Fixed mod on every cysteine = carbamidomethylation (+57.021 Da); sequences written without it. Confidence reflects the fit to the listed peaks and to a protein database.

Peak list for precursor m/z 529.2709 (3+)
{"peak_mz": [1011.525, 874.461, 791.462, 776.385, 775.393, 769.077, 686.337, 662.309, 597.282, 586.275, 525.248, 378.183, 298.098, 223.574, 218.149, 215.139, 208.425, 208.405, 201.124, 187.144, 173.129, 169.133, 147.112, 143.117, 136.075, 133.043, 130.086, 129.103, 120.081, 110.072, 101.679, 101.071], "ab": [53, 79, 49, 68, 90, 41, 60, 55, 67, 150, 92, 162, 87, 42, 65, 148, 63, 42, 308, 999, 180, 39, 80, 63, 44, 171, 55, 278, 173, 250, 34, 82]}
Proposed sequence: TLSLCHVIHFCAK
Estimated confidence: 99%
PTMs: only the fixed ones | Precursor mass error: +0.2 ppm | Intensity explained: 80% | Protein: Small ribosomal subunit protein mS29 (DAP3, P51398) | Organism: Homo sapiens | Residues whose order the peaks leave open: T1-L2, S3-L4
Explained peaks:
147.112  y_1
218.149  y_2
378.183  y_3
525.248  y_4
662.309  y_5
775.393  y_6
874.461  y_7
1011.525  y_8
586.275  y_9 2+
686.337  y_11 2+
215.139  b_2
129.103  y_1-H2O
130.086  y_1-NH3
201.124  y_2-NH3
187.144  a_2
298.098  int. CH
110.072  immonium H
120.081  immonium F
133.043  immonium C(cam)

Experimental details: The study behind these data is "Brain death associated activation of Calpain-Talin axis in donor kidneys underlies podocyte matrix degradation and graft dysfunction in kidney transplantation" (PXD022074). Sampled organism(s): Homo sapiens. Recorded for this sample: run type: fraction series; material: kidney cortex biopsy, pooled; fraction: gel slice 15. The enzyme used for digestion was trypsin. Measured on Q Exactive HF.